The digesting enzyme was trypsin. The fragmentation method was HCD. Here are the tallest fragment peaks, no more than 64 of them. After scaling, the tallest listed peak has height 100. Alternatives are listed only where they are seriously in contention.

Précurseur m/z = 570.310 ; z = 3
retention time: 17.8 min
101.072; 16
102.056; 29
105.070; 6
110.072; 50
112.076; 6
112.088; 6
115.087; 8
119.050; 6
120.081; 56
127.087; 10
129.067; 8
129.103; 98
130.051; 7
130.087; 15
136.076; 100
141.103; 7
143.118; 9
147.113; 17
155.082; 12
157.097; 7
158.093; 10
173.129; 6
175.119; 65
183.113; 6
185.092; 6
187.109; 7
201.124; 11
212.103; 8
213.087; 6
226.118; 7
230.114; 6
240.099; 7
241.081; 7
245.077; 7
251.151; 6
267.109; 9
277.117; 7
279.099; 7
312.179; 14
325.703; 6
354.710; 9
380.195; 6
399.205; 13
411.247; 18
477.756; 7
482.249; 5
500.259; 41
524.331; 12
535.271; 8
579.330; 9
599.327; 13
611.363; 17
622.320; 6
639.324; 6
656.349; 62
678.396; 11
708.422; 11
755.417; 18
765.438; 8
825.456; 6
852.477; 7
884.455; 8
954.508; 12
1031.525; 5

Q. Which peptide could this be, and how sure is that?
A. KAIHEVFEVGVTSHR (prob. 99%)

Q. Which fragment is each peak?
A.
102.056,immonium E
110.072,immonium H
112.088,immonium R-NH3
120.081,immonium F
129.103,internal-VG-CO
157.097,internal-VG
158.093,y1-NH3
173.129,internal-VT-CO
175.119,y1
183.113,b2-NH3
201.124,internal-VT
251.151,internal-IH
267.109,internal-HE
277.117,internal-FE
312.179,y2
380.195,internal-IHE
477.756,b8++
482.249,y4-H2O
500.259,y4
579.330,b5
599.327,y5
639.324,y6-NH3
656.349,y6
678.396,b6
755.417,y7
825.456,b7
884.455,y8
954.508,b8
1031.525,y9

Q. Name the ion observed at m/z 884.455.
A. mz=884.455; ion=y8; description=the last 8 residues (EVGVTSHR), charge 1+

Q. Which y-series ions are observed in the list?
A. y1, y2, y4, y5, y6, y7, y8 and y9.

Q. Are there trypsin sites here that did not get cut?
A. After K1; 1 in total.

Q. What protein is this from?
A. Ras-related GTP-binding protein C (RRAGC, Q9HB90), residues 361 to 375.